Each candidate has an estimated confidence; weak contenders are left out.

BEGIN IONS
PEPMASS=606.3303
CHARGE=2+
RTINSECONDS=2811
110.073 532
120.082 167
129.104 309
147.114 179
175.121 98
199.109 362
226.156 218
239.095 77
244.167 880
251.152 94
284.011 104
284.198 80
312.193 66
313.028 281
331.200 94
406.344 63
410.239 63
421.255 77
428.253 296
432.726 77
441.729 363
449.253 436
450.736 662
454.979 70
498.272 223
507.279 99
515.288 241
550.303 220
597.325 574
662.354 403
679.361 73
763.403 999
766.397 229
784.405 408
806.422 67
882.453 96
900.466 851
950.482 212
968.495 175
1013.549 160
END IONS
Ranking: {"[+42.0106]-GVLHTFSPSPK": 0.99}
PTMs: acetylation on the N-terminus
Formula: C56H86N14O16
Precursor mass error: +9.4 ppm
Backbone bonds with an ion: 9 of 10
Protein: Transcriptional repressor p66-alpha (GATAD2A, Q86YP4)
Location: 540-550
Neutral mass: 1210.646 Da
Residues the ladder does not order: G1-V2
Fragment annotation:
110.073  immonium H
120.082  immonium F
129.104  y1-18
147.114  y1
199.109  b2
226.156  y2-18
244.167  y2
251.152  internal LH
284.198  a3
312.193  b3
331.200  y3
410.239  y4-18
428.253  y4
441.729  y8-18^2+
449.253  b4
450.736  y8^2+
498.272  y9-18^2+
507.279  y9^2+
515.288  y5
550.303  b5
597.325  precursor-18^2+
662.354  y6
679.361  b6-18
763.403  y7
766.397  b7-18
784.405  b7
882.453  y8-18
900.466  y8
950.482  b9-18
968.495  b9
1013.549  y9

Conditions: The sample was sourced from Homo sapiens. For digestion, trypsin was used. Peptide fragmentation: HCD.